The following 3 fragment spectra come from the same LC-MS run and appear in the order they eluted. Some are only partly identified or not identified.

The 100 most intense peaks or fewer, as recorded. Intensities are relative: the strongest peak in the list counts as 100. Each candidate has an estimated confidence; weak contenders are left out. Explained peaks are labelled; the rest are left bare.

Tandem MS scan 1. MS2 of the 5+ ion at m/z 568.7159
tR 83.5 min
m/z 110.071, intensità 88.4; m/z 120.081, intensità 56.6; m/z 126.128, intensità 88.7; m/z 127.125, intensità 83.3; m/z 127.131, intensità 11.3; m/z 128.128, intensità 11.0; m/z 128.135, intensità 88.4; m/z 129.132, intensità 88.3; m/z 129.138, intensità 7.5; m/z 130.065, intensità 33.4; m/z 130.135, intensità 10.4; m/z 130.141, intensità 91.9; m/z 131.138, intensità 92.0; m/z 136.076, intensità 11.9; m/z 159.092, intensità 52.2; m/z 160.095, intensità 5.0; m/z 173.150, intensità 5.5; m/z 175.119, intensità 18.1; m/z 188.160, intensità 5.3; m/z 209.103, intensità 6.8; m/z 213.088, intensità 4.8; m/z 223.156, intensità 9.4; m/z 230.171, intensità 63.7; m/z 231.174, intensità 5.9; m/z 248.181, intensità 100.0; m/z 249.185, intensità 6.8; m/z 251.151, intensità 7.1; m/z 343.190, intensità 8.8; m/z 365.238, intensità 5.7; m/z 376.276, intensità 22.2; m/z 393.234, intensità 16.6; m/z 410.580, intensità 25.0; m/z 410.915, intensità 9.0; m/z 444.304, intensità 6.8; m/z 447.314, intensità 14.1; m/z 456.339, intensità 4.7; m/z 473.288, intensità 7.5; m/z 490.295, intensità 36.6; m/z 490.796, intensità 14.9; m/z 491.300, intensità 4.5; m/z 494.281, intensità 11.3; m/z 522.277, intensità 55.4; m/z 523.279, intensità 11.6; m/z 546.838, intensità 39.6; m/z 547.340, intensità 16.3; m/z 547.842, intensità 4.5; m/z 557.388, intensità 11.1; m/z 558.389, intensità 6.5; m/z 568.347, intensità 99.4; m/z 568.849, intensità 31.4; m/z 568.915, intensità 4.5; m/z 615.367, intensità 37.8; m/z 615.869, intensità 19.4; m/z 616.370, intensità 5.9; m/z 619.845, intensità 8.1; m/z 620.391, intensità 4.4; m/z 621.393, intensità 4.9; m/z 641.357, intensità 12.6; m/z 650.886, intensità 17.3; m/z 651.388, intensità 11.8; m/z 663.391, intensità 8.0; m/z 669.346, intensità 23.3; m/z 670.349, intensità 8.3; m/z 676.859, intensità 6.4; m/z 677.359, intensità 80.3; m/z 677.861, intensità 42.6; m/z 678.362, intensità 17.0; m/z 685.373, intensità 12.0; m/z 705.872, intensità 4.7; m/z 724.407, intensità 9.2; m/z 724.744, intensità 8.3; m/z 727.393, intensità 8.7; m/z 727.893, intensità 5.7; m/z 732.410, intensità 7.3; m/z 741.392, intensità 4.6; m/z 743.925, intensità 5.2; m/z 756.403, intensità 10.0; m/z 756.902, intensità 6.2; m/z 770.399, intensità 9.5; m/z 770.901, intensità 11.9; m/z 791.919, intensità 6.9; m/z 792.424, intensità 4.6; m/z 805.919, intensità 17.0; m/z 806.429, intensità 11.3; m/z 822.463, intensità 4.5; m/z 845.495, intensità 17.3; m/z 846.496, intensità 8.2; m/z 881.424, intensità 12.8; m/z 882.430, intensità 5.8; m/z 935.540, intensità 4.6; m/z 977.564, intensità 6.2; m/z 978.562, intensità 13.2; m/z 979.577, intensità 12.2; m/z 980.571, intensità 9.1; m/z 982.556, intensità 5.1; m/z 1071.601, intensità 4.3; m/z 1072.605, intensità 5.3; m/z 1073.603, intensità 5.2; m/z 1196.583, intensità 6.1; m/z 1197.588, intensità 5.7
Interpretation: no peptide assigned

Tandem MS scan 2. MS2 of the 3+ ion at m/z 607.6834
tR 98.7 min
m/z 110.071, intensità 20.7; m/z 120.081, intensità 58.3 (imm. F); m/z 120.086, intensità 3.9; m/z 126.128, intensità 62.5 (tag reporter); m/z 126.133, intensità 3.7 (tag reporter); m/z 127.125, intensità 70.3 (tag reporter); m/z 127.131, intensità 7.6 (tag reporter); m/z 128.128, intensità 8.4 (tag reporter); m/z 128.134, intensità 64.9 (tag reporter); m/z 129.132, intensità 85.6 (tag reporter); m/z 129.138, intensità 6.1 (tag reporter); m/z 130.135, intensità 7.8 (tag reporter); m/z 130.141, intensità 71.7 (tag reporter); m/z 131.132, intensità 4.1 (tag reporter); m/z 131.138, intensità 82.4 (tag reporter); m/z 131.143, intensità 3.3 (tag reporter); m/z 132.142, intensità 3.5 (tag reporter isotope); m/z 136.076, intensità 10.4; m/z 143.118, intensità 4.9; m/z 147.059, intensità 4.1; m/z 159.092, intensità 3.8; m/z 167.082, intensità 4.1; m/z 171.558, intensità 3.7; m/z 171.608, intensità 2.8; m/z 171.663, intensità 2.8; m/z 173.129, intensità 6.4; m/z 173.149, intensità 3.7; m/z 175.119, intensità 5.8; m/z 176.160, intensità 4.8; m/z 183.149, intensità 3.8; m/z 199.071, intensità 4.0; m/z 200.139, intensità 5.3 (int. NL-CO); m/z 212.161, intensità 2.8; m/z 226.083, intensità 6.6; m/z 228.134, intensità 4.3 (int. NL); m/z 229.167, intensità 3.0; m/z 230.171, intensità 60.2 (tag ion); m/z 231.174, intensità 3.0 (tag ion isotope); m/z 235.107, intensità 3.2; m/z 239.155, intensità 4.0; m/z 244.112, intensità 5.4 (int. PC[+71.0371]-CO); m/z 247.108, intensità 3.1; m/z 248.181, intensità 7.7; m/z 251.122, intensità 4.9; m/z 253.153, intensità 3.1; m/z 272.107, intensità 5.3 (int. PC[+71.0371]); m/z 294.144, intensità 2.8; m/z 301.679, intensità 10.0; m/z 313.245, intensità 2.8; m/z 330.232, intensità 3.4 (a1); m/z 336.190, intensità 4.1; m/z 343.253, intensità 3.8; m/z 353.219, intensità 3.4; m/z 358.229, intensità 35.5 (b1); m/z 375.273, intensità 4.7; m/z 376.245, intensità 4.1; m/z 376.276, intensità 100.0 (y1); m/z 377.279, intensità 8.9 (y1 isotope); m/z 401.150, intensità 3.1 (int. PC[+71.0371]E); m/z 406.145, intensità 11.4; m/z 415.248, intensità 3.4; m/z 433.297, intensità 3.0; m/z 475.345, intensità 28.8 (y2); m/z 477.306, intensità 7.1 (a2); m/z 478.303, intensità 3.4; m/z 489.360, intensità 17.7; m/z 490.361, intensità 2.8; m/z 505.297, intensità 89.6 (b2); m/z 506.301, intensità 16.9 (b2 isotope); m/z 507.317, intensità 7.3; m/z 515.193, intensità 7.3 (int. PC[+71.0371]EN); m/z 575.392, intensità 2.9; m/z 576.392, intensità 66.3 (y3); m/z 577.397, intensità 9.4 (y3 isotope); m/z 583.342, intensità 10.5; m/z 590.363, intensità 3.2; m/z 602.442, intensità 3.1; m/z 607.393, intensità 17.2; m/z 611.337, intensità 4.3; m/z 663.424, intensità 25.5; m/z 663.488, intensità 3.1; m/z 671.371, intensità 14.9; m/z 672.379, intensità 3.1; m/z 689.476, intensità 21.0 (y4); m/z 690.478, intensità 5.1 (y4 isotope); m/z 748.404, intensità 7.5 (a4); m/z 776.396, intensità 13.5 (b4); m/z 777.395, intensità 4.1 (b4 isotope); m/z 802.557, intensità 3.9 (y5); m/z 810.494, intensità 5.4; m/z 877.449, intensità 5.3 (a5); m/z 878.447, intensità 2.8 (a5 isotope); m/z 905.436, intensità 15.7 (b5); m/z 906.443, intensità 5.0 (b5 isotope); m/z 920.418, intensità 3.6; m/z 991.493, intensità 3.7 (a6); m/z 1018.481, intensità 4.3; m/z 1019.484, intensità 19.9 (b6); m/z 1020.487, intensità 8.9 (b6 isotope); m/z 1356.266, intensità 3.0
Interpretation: [+229.1629]-QFPC[+71.0371]ENLLTVK[+229.1629]
P(correct): 0.90

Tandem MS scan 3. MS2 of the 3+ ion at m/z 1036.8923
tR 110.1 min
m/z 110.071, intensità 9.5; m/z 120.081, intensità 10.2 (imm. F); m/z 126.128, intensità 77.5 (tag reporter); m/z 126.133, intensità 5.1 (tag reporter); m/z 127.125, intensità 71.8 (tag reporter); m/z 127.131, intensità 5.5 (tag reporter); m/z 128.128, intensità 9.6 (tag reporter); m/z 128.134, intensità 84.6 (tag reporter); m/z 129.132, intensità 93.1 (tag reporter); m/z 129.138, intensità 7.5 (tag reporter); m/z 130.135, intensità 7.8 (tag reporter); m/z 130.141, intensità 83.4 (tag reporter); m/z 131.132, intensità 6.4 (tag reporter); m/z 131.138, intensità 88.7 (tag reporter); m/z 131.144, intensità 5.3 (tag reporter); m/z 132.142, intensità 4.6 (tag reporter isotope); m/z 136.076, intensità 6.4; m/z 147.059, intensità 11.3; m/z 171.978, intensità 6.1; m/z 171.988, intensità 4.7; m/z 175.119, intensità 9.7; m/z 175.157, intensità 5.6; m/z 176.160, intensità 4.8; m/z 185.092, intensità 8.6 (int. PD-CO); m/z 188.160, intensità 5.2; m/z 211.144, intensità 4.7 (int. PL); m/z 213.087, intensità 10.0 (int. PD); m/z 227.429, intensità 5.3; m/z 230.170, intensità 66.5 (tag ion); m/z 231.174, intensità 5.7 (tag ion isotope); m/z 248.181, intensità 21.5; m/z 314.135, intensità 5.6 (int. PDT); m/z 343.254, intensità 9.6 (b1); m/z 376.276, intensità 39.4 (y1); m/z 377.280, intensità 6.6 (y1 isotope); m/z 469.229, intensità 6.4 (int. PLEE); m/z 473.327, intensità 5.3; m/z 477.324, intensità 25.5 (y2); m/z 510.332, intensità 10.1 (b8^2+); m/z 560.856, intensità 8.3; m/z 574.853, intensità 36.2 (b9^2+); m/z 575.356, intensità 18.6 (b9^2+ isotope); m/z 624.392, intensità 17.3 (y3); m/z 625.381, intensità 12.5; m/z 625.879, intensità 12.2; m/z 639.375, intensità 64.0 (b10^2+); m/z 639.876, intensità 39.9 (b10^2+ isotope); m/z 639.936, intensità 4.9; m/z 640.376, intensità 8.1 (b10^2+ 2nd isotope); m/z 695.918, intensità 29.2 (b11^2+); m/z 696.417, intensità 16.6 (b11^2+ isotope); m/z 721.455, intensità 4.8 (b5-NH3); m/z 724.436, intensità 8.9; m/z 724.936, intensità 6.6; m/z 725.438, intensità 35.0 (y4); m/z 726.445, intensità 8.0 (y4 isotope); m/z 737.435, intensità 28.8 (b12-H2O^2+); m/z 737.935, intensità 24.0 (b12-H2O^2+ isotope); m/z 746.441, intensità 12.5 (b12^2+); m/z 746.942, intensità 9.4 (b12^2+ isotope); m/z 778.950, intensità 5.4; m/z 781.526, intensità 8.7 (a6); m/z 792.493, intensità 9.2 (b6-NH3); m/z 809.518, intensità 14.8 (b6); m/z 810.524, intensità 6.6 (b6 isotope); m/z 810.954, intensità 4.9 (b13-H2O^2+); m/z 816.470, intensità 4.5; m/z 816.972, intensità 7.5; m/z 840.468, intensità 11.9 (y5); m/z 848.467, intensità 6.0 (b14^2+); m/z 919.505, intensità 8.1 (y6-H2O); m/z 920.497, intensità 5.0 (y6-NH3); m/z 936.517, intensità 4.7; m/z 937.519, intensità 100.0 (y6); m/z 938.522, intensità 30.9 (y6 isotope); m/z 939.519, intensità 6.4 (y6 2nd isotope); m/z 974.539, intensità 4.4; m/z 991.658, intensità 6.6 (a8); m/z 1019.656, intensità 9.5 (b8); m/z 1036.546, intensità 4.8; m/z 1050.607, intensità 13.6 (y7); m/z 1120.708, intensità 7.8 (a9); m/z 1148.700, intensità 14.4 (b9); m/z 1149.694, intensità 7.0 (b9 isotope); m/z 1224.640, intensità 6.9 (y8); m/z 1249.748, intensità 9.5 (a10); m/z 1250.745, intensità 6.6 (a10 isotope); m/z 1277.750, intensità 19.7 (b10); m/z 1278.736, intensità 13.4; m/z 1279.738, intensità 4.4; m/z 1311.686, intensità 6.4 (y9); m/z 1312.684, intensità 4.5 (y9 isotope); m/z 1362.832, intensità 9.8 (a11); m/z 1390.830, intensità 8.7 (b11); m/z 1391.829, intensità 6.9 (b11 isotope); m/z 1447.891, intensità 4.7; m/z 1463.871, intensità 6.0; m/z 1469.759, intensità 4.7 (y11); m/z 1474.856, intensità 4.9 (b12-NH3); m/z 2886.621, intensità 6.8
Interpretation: [+229.1629]-LRPAAAPLEELTM[+15.9949]GTSC[+71.0371]LPDTFTK[+229.1629] selected as M+1
P(correct): 0.90

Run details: The sample was taken from Homo sapiens. The study asks how homozygous knockout of HBB in the human erythroid progenitor cell line HUDEP2 leads to up-regulation of HBG1/2 (fetal globin). Wild-type and HBB-knockout cells (three biological replicates each) were compared by ATAC-seq, RNA-seq, TMT-labelled proteomics and TiO2-enriched phosphoproteomics. Conditions of this sample: strain: HUDEP2; material: cells; mixed conditions: wild type and HBB knockout. For digestion, trypsin was used. Fragmentation was carried out by HCD, with LTQ Orbitrap as the instrument.